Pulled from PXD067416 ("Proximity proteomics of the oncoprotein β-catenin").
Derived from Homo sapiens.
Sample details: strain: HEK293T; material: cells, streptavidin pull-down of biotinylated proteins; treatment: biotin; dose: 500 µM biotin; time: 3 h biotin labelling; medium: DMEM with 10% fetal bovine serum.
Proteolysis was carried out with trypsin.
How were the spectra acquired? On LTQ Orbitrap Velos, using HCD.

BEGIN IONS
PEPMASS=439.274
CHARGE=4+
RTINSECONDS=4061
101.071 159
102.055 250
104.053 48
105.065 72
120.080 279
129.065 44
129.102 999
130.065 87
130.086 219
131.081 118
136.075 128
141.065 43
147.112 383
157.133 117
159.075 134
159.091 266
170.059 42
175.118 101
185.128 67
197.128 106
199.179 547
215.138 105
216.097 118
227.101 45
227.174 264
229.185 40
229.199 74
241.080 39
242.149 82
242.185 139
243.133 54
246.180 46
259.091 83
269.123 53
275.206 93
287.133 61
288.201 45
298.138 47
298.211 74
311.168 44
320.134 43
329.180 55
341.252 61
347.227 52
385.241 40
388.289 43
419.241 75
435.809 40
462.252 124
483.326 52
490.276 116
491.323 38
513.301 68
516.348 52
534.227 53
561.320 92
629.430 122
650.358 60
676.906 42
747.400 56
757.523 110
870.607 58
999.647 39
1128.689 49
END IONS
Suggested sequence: LLASQLEEIKLQIKK
Estimated confidence: almost certain
Calculated monoisotopic mass: 1753.0713 Da | Intensity explained: 54% | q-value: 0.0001 | Order not shown by the fragments: none
Peak annotations: 101.071: imm Q, 102.055: imm E, 129.102: y1-H2O, 130.086: y1-NH3, 147.112: y1, 199.179: a2, 227.174: b2, 269.123: int. ASQ-H2O, 275.206: y2, 287.133: int. ASQ, 298.211: b3, 311.168: int. SQL-H2O, 329.180: int. SQL, 385.241: b4, 388.289: y3, 435.809: y7++, 483.326: int. IKLQ, 491.323: y8-H2O++, 513.301: b5, 516.348: y4, 629.430: y5, 676.906: y11-NH3++, 757.523: y6, 870.607: y7, 999.647: y8, 1128.689: y9